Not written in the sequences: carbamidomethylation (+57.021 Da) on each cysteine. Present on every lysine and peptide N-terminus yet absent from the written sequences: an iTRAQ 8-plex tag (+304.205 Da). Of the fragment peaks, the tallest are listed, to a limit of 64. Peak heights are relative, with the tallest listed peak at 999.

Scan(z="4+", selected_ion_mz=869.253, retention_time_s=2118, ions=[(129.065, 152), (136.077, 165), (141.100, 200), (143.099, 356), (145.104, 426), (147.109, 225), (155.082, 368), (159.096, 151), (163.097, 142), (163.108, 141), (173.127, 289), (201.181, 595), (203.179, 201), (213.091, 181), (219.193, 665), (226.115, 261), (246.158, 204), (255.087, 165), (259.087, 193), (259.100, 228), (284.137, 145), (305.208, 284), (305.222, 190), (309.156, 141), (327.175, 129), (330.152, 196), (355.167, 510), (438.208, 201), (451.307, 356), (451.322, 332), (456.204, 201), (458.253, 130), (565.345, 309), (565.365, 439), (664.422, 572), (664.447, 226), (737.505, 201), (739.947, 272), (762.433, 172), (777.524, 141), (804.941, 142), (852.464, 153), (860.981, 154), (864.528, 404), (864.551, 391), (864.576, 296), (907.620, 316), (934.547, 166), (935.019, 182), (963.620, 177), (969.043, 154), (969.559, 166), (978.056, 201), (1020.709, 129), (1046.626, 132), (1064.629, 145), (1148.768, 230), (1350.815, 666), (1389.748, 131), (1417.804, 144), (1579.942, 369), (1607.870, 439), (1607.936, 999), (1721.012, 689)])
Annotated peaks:
1607.936: b9
1721.012: b10
1350.815: b7
664.422: y3
565.365: y2
864.551: y5
1579.942: a9
451.322: y1
907.620: b3
739.947: b8^2
1148.768: b5
737.505: b1
978.056: b12^2
963.620: y6
934.547: b11^2
969.559: b12-NH3^2
969.043: b12-H2O^2
777.524: y4
1020.709: b4
Proposed peptide: KGLLQSDQELFSTPGAETVSIVNK, 0.99
Modifications: only the fixed ones; Formula: C133[13C]21H257N38[15N]3O48; Calculated monoisotopic mass: 3472.9545 Da; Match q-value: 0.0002

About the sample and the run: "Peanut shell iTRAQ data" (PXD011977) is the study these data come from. Organism of origin: Arachis hypogaea. Recorded for this sample: run type: fraction series; material: shell; extract: high-pH reversed-phase peptide fraction; itraq channels: mixed treatment conditions. The proteins had been digested by trypsin. Data acquired on TripleTOF 5600.